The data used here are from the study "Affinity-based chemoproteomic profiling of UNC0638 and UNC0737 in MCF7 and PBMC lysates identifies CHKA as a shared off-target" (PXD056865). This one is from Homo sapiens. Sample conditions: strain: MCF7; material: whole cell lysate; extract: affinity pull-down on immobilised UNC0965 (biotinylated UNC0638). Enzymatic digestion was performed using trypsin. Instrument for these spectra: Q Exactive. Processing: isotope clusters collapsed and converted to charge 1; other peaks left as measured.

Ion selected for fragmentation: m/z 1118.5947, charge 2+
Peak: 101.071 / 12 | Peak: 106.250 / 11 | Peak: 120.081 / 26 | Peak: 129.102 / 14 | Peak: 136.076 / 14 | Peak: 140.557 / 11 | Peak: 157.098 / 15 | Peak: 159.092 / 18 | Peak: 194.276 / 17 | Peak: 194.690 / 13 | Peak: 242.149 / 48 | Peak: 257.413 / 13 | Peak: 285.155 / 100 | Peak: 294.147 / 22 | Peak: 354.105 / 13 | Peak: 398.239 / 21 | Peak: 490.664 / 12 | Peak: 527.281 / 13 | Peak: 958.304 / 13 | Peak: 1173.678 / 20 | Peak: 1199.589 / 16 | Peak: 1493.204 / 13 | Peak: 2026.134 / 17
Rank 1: [Carbamyl]-LQLETEIEALKEELLFM[Oxidation]K (tentative, 40%)
Precursor neutral mass: 2235.175 Da
Marked peaks:
imm Q 101.071
imm F 120.081
a1 129.102
b1 157.098
internal QL 242.149
b2 285.155
y2 294.147
b3 398.239
b4 527.281
y10-CH4SO 1173.678